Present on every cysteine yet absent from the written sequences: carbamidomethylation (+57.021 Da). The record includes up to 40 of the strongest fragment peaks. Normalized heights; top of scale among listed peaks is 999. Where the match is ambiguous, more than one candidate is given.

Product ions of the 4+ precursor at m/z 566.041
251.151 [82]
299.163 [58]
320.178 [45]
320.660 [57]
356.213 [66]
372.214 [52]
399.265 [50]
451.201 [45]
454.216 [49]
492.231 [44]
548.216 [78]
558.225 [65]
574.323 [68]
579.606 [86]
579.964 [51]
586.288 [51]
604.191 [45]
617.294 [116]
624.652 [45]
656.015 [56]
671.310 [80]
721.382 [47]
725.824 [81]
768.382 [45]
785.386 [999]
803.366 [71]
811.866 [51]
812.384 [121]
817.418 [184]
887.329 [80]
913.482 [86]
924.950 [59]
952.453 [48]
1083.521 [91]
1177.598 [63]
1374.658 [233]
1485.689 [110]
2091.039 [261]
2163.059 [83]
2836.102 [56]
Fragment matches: y5 617.294, y7 +PA 785.386, y8 +K 913.482, y10²⁺ +EE 586.288, y13 +GQE 1485.689, y14²⁺ +H 811.866, y16²⁺ +IL 924.950, y18 +EL 2091.039, y6-NH3 671.310, y14-NH3²⁺ 803.366, int. LH 251.151
Shortlist:
  VAELILHGQEEEKPAQDQAR, 90%
Elemental formula: C96H157N29O34 | Intensity explained: 48% | From protein: Protein Noxp20 (Fam114a1, Q9D281) | Protein positions: 466-485 | Residues the ladder does not order: V1-A2, E3-L4, G8-E10, P14-A15, Q16-R20

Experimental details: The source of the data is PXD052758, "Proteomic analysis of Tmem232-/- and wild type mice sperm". Material from Mus musculus was analysed. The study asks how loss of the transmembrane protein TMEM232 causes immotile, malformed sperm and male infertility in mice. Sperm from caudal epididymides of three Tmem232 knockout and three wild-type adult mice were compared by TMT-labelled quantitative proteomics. The digest was prepared with trypsin. Data acquired on timsTOF Pro. Note that fragments of known charge are reported as if singly charged.